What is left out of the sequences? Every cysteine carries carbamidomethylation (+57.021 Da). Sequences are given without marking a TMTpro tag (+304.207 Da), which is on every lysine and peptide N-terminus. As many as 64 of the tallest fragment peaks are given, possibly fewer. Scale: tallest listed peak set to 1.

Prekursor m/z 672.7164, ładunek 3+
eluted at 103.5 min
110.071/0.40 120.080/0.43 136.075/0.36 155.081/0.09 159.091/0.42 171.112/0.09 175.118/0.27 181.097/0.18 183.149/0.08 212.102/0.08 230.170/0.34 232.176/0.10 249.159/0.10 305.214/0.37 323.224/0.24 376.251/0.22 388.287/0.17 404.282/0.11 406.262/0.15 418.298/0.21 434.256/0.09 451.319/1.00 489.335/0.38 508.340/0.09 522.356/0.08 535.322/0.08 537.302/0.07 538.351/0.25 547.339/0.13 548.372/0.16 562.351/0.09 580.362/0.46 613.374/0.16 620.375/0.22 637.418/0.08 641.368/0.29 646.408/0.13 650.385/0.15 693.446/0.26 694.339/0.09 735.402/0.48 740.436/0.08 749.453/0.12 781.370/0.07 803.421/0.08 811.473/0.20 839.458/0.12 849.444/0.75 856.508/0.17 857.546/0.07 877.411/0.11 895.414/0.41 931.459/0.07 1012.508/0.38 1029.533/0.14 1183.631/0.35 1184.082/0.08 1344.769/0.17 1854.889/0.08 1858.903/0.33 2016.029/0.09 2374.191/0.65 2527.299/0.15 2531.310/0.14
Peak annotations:
m/z 451.319: y(1) +K
m/z 580.362: y(2) +E
m/z 693.446: y(3) +L
m/z 856.508: y(4) +Y
m/z 641.368: y(8) 2+
m/z 376.251: b(1) +A
m/z 489.335: b(2) +L
m/z 620.375: b(3) +M
m/z 735.402: b(4) +D
m/z 849.444: b(5) +N
m/z 562.351: y(2)-H2O
m/z 1029.533: b(7)-H2O
m/z 136.075: imm(Y)
m/z 305.214: tag ion
Peptide: ALMDNPTLYLEK (99%)
Mods: only the fixed ones; Elemental formula: C79[13C]14H152N16[15N]4O26S; Cleavages seen: 9 of 11; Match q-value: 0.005; Protein: Transcription initiation factor TFIID subunit 6 (Taf6, Q62311); Protein positions: 288-299; Taxon: Mus musculus; Order not shown by the fragments: P6-L8

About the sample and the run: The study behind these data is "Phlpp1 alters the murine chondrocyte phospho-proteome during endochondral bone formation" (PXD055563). Sample source (organism): Mus musculus. The digestion used trypsin. These spectra were measured on Orbitrap Fusion Lumos.